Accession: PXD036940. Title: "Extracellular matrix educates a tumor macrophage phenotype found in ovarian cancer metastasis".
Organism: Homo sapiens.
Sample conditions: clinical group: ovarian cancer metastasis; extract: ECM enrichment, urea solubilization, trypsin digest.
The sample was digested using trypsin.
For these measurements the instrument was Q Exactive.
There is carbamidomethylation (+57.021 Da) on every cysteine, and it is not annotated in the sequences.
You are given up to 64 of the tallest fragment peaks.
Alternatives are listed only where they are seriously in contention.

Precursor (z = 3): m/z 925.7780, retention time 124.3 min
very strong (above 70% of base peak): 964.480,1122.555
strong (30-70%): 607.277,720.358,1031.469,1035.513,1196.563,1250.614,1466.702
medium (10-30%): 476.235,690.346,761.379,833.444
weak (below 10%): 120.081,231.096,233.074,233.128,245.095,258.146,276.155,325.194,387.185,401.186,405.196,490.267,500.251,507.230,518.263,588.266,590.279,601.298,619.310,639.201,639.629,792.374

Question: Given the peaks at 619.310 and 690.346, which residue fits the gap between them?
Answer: The difference is 71.036, which corresponds to alanine (A), residue mass 71.037.

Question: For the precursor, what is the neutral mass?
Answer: Result 2774.312 Da; calc: (m/z − 1.00728) × 3.

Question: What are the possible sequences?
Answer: PYGTVTAANSSFLTDGASAMLIMAEEK (confident)

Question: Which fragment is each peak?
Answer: {"1122.555": "y10", "964.480": "y8", "1035.513": "y9", "1196.563": "b12", "1466.702": "y14", "607.277": "y5", "1031.469": "b11-H2O", "1250.614": "y12", "720.358": "y6", "761.379": "b8", "476.235": "y4", "833.444": "y7", "690.346": "b7", "387.185": "y3-H2O", "601.298": "b6-H2O", "619.310": "b6", "518.263": "b5", "120.081": "immonium F", "401.186": "b4-H2O", "405.196": "y3", "500.251": "b5-H2O", "233.128": "a2", "276.155": "y2", "490.267": "a5", "258.146": "y2-H2O"}